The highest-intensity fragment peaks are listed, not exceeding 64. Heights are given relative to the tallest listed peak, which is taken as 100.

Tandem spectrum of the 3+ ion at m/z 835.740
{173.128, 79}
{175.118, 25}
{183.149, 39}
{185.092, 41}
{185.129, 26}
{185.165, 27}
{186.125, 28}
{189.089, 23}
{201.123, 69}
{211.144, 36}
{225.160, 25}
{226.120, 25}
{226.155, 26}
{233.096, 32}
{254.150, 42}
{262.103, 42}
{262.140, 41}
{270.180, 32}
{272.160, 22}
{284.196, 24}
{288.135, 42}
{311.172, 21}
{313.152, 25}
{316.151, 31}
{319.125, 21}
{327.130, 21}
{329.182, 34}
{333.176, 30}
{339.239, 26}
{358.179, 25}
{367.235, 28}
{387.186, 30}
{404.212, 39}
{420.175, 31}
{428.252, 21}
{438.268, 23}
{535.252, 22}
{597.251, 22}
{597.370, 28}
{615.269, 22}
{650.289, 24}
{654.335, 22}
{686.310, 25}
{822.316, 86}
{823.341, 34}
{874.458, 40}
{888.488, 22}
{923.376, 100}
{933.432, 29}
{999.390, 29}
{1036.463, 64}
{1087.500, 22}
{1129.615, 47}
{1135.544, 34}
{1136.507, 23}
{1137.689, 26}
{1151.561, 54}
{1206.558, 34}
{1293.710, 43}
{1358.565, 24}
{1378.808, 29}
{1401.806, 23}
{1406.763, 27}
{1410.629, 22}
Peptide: SIDTSEAAASPGVIAVLTGDDMAADK, probability 0.99
Modifications: none
Formula: C104H173N27O42S
Calculated monoisotopic mass: 2504.1952 Da
Explained intensity: 46%
Bond coverage: 14 of 25
Order taken from the database: S1-I2, T4-S10, P11-G12, V13-I14, G19-D20, D25-K26
Identified fragments: 262.14 -> y2 | 333.18 -> y3 | 404.21 -> y4 | 535.25 -> y5 | 650.29 -> y6 | 822.32 -> y8 | 923.38 -> y9 | 1036.46 -> y10 | 1135.54 -> y11 | 1206.56 -> y12 | 201.12 -> b2 | 316.15 -> b3 | 933.43 -> b10 | 1087.50 -> b12 | 387.19 -> y4-NH3 | 615.27 -> b6-H2O | 686.31 -> b7-H2O | 173.13 -> a2 | 254.15 -> PGV internal | 270.18 -> GVI internal | 272.16 -> LTG internal | 284.20 -> VIA internal | 313.15 -> ASPG internal | 367.24 -> PGVI internal | 438.27 -> PGVIA internal

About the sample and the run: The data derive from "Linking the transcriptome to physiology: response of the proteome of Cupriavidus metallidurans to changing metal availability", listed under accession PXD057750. Sample: Cupriavidus metallidurans CH34. The sample: medium: Tris-buffered mineral salt medium with sodium gluconate. Protease used: trypsin. Spectra were recorded on Orbitrap Exploris 480 using HCD fragmentation.